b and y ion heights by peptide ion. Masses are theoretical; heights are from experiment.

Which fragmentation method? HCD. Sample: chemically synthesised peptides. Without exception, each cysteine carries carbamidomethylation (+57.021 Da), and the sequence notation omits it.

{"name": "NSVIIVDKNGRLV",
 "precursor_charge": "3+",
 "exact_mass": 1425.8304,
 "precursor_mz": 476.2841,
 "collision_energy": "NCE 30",
 "mz_values": [118.086,202.082,301.151,343.719,401.233,444.293,450.767,507.309,558.336,563.851,613.385,656.901,686.431,801.458,900.526,1013.610],
 "intensity_values": [16,20,12,9,15,10,47,100,24,95,31,24,14,28,30,12],
 "label": ["y1","b2","b3","y6(2+)","y7(2+)","y4","y8(2+)","y9(2+)","y5","y10(2+)","y11(2+)","y12(2+)","y6","y7","y8","y9"]}

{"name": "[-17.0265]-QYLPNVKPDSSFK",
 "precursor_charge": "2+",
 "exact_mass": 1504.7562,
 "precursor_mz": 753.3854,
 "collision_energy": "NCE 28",
 "mz_values": [147.113,275.103,294.181,381.213,388.187,468.245,511.269,559.796,583.272,599.282,616.338,680.325,698.351,808.420,907.488,1021.531,1038.526,1118.584],
 "intensity_values": [9,1,5,2,3,14,3,100,1,4,7,28,8,16,4,3,4,13],
 "label": ["y1","b2","y2","y3","b3","y4","y9(2+)","y10(2+)","y5","b5","y11(2+)","y6","b6","y7","y8","y9","b9","y10"]}

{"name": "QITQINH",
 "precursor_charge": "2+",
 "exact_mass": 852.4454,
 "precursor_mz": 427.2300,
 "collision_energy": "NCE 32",
 "mz_values": [156.077,242.150,270.120,306.659,343.198,383.204,511.262,612.310,725.394],
 "intensity_values": [100,8,64,4,10,38,10,52,4],
 "label": ["y1","b2","y2","y5(2+)","b3","y3","y4","y5","y6"]}

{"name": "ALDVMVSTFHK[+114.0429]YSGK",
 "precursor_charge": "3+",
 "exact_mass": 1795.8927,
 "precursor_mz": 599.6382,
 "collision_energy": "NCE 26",
 "mz_values": [147.113,185.128,204.134,291.166,300.155,399.224,454.230,530.264,541.275,584.791,634.325,696.367,699.845,749.380,806.893,833.426,863.435,980.495,1081.542,1168.575,1267.643],
 "intensity_values": [2,18,1,2,17,3,1,1,2,13,18,2,44,24,100,4,4,2,2,6,2],
 "label": ["y1","b2","y2","y3","b3","b4","y4","b5","y8(2+)","y9(2+)","y10(2+)","y5","y11(2+)","y12(2+)","y13(2+)","y6","y14(2+)","y7","y8","y9","y10"]}

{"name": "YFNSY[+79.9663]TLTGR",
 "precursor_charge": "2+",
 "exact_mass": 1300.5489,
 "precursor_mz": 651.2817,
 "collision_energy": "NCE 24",
 "mz_values": [175.119,232.140,311.139,333.188,425.182,439.194,446.272,496.216,512.214,547.320,569.750,755.244,790.349,877.382,991.424,1070.423,1138.493],
 "intensity_values": [1,11,41,14,15,3,8,35,4,16,22,1,18,45,100,1,8],
 "label": ["y1","y2","b2","y3","b3","y7(2+)","y4","y8(2+)","b4","y5","y9(2+)","b5","y6","y7","y8","b8","y9"]}